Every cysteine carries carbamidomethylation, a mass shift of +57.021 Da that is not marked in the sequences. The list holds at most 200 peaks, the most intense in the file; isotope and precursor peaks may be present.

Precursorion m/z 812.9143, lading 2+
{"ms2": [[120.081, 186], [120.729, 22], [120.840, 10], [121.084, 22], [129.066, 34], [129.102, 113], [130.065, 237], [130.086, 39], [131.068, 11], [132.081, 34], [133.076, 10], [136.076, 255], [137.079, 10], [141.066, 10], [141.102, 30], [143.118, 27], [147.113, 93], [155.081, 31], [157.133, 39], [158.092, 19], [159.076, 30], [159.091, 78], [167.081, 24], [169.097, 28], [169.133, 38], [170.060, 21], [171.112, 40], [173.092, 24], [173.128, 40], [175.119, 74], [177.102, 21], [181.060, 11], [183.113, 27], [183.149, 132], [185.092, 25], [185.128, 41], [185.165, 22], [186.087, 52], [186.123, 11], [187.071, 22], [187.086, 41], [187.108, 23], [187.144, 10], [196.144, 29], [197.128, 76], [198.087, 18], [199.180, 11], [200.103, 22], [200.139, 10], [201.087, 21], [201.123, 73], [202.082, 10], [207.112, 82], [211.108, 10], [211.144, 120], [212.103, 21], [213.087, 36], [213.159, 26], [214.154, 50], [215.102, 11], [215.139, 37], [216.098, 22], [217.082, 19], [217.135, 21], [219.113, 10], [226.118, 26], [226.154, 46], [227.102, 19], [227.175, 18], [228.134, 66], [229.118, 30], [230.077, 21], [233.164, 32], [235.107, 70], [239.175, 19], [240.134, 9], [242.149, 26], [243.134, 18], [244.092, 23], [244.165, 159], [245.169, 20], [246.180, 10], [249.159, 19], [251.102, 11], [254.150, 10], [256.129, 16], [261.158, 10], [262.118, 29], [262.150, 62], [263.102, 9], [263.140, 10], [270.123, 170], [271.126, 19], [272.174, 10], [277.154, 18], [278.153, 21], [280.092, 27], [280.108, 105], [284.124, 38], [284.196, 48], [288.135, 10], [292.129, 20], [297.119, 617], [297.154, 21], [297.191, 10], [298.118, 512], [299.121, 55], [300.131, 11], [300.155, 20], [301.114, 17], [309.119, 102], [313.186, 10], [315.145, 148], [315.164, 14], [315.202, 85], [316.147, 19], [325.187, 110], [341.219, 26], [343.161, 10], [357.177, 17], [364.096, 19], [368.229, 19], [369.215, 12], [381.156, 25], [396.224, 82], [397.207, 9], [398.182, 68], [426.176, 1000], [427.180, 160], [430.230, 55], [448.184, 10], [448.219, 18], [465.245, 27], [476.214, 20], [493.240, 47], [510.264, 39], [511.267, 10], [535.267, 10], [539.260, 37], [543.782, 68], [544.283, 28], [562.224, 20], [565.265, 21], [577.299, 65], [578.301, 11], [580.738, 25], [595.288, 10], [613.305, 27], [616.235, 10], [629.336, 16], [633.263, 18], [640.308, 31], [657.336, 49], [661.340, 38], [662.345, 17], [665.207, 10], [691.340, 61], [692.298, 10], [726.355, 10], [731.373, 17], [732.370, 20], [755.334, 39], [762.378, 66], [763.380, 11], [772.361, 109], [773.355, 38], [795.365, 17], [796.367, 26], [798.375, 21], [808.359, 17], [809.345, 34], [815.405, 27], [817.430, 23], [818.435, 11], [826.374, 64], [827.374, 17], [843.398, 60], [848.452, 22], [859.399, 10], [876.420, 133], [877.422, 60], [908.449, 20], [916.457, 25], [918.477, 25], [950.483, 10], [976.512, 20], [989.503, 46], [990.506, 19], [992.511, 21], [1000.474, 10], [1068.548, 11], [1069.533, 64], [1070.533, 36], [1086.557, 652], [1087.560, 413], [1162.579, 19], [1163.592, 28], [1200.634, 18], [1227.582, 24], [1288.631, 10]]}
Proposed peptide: [Gln->pyro-Glu]-QWQIPLNANFDAPK [99%]
Calculated mass: 1623.8045 Da
Matched intensity: 58%
Cleavages seen: 12 of 13
Neutral mass: 1623.814 Da
Ion assignments: 120.081 imm. F, 121.084 imm. F M+1, 129.102 y1-H2O, 130.086 y1-NH3, 141.102 int AP-CO, 147.113 y1, 158.092 int NA-CO, 159.076 int DA-CO, 159.091 imm. W, 169.097 int AP, 183.149 int IP-CO, 186.087 int NA, 187.071 int DA, 200.139 int LN-CO, 211.144 int IP, 214.154 int QI-CO, 226.154 y2-H2O, 228.134 int LN, 235.107 int FD-CO, 242.149 int QI, 244.165 y2, 245.169 y2 M+1, 262.118 int NF, 263.102 int FD, 270.123 a2, 271.126 a2 M+1, 280.108 b2-H2O, 284.124 int DAP, 297.191 y3-H2O, 298.118 b2, 299.121 b2 M+1, 300.131 int NAN, 315.145 int WQ, 315.202 y3, 316.147 int WQ M+1, 325.187 int PLN, 396.224 int PLNA, 398.182 a3, 426.176 b3, 427.180 b3 M+1, 430.230 y4, 448.184 int ANFD, 510.264 int PLNAN, 511.267 a4, 535.267 y10-NH3(2+), 539.260 b4, 543.782 y10(2+), 544.283 y10(2+) M+1, 577.299 y5, 578.301 y5 M+1, 657.336 int PLNANF, 691.340 y6, 732.370 b6-NH3, 762.378 y7, 763.380 y7 M+1, 859.399 y8-NH3, 876.420 y8, 877.422 y8 M+1, 989.503 y9, 990.506 y9 M+1, 1068.548 y10-H2O, 1069.533 y10-NH3, 1070.533 y10-NH3 M+1, 1086.557 y10, 1087.560 y10 M+1

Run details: Enzyme: trypsin. Instrument and fragmentation method: Q Exactive, HCD.